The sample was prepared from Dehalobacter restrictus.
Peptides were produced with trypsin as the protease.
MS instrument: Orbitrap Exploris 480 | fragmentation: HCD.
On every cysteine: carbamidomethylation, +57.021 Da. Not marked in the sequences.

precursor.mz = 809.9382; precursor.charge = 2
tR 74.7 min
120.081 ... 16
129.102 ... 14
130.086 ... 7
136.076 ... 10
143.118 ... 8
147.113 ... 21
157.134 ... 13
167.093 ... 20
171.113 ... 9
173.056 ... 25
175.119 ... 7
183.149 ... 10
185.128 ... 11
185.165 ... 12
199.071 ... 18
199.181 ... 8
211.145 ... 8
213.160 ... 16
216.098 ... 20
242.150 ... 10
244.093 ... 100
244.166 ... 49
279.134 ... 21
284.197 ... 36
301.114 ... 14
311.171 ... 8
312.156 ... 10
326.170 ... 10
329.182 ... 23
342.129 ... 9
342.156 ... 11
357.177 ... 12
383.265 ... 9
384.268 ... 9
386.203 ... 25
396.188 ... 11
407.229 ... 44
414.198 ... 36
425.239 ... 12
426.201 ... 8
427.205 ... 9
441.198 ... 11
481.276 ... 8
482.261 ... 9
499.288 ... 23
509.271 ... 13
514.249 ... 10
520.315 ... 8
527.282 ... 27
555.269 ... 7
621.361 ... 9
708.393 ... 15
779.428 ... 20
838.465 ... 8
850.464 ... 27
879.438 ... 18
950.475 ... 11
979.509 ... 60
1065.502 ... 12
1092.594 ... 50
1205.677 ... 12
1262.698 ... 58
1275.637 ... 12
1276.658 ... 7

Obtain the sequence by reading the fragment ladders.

The precursor, m/z 809.9382 with charge state 2+, has neutral mass 1617.862 Da.

y series from the C-terminal end, starting value H2O + H+ (19.018):
y1 147.113: +128.095 = K
y2 244.166: +97.053 = P
y3 407.229: +163.063 = Y
y4 520.315: +113.086 = L/I
y5 621.361: +101.046 = T
y6 708.393: +87.032 = S
y7 779.428: +71.035 = A
y8 850.464: +71.036 = A
y9 979.509: +129.045 = E
y10 1092.594: +113.085 = L/I
y11 1205.677: +113.083 = L/I
y12 1262.698: +57.021 = G
Delta mass, final y ion to intact peptide (MH+): 356.17 = a stretch that the mass alone does not identify

b series, read from the N-terminus, beginning at a proton (1.007):
b2 173.056: +172.049 = a mass that would fit D + G
b3 244.093: +71.037 = A
b4 357.177: +113.084 = L/I
b5 414.198: +57.021 = G
b6 527.282: +113.084 = L/I

Combined: <gap 172.049>ALGLLEAASTLYPK. These steps give only the mass of each gap. L is written for L/I.

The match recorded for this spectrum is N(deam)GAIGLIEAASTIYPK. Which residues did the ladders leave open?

172.049 Da is N(deam)G, whose residues add up to 172.048.
The peptide's calculated mass is 1617.861 Da.

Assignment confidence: 99%
Peak labels: 129.102 = y1-H2O; 130.086 = y1-NH3; 136.076 = immonium Y; 143.118 = internal IG-CO; 147.113 = y1; 157.134 = internal AI-CO; 171.113 = internal IG; 173.056 = b2; 185.128 = internal AI; 216.098 = a3; 242.150 = internal GAI; 244.093 = b3; 244.166 = y2; 284.197 = internal IGL; 329.182 = a4; 357.177 = b4; 386.203 = a5; 396.188 = b5-H2O; 407.229 = y3; 414.198 = b5; 499.288 = a6; 509.271 = b6-H2O; 520.315 = y4; 527.282 = b6; 621.361 = y5; 708.393 = y6; 779.428 = y7; 850.464 = y8; 979.509 = y9; 1092.594 = y10; 1205.677 = y11; 1262.698 = y12